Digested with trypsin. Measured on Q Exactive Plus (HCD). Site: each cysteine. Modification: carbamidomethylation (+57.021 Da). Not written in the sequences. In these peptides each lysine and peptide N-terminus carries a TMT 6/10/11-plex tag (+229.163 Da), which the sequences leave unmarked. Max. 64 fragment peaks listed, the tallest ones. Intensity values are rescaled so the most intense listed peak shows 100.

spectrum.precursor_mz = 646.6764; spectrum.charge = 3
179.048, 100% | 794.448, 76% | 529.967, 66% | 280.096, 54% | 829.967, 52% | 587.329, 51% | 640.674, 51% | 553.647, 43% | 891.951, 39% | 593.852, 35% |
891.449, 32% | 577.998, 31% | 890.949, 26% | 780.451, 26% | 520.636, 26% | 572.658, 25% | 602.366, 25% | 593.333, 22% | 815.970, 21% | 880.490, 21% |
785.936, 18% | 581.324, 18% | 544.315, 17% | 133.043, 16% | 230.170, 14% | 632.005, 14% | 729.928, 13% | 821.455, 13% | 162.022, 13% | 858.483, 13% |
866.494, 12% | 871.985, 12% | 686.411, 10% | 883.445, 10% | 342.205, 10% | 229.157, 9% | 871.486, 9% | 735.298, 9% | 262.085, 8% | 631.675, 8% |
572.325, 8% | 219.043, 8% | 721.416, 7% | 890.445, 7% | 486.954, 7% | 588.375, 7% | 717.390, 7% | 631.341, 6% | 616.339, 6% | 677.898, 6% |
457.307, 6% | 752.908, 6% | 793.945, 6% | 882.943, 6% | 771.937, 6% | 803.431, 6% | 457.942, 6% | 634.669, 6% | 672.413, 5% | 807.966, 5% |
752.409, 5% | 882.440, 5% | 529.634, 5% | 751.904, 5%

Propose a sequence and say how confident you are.
ARPEYKPASEATC - 99%

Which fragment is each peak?
y1 (179.05), y2 (280.10), y7 (735.30), b2 (457.31), b2++ (229.16), b4++ (342.21), b6++ (602.37), b8++ (686.41), b9++ (729.93), b10++ (794.45), b11++ (829.97), b12++ (880.49), y2-H2O (262.09), b6-NH3++ (593.85), b8-NH3++ (677.90), b9-NH3++ (721.42), b10-NH3++ (785.94), b11-NH3++ (821.46), b12-H2O++ (871.49), b12-NH3++ (871.99), p-H2O+++ (640.67), imm. C(cam) (133.04), intact tag (230.17)

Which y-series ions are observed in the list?
y1, y2 and y7.

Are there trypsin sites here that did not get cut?
Missed sites: 0.